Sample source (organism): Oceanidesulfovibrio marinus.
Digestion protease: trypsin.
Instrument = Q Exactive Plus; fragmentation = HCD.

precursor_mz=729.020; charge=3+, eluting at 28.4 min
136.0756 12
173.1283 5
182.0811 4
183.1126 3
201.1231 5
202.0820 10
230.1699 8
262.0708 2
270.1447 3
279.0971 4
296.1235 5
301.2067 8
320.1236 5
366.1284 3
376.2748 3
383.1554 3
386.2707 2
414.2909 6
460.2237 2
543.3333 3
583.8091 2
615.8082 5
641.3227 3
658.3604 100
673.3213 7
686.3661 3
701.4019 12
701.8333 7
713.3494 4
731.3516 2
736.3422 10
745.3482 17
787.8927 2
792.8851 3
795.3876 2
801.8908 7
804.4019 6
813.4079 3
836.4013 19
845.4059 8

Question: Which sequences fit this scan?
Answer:
#1 (tmt)-RPINM(ox)NSGDDGSLSISNY - 0.99

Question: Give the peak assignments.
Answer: 182.0811 (y1), 296.1235 (y2), 383.1554 (y3), 386.2707 (b1), 615.8082 (b9 2+), 673.3213 (b10 2+), 701.8333 (b11 2+), 745.3482 (b12 2+), 801.8908 (b13 2+), 845.4059 (b14 2+), 279.0971 (y2-NH3), 366.1284 (y3-NH3), 736.3422 (b12-H2O 2+), 792.8851 (b13-H2O 2+), 836.4013 (b14-H2O 2+), 136.0756 (Y immonium), 230.1699 (tag ion)

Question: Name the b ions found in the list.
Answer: b1, b9, b10, b11, b12, b13 and b14.

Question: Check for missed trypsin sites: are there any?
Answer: Missed sites: 0.

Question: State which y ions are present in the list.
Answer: y1, y2 and y3.